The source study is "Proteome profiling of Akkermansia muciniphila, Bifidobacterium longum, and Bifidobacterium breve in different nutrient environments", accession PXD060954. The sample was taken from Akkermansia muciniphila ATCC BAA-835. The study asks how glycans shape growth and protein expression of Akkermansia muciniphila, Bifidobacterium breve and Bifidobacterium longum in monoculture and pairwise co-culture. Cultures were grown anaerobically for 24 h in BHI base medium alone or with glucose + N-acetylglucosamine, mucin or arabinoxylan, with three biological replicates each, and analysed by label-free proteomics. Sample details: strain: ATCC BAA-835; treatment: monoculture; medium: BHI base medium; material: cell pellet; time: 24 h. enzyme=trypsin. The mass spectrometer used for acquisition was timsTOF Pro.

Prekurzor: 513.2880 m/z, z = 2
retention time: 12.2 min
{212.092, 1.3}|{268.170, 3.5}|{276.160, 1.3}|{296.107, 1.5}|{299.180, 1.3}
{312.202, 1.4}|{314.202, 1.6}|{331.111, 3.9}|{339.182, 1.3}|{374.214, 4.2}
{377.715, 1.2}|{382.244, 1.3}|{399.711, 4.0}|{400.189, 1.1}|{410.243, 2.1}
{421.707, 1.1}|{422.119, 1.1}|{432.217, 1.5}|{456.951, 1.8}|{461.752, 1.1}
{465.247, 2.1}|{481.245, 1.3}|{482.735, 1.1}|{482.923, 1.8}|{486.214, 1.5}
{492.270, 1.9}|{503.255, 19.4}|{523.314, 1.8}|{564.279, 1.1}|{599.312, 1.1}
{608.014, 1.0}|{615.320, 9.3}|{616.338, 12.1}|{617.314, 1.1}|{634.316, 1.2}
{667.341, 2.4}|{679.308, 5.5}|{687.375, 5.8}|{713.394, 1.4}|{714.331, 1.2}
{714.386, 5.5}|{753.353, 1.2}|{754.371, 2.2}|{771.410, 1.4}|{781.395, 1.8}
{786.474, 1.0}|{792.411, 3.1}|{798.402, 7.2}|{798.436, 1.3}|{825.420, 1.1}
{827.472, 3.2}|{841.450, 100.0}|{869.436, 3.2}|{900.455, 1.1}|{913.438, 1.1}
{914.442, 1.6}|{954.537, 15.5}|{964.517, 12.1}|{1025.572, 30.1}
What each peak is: 374.214: y3 +QAR, 503.255: y4 +E, 616.338: y5 +I, 687.375: y6 +A, 841.450: y8 +AT[Dehydrated], 954.537: y9 +I, 410.243: b5, 599.312: y5-NH3, 382.244: a5, 1025.572: prec
Candidates:
  AIAT[Dehydrated]AIEQAR - high, 85%
Modified residues: dehydration on T4
Formula: C44H76N14O14
Precursor mass error: -5.0 ppm
Matched intensity: 63%
Bond coverage: 6 of 9
Source protein: UDP-N-acetylmuramoyl-L-alanyl-D-glutamate--2,6-diaminopimelate ligase (murE, B2UPL3)
Protein positions: 446-455
Residues whose order the peaks leave open: A3-T4, Q8-R10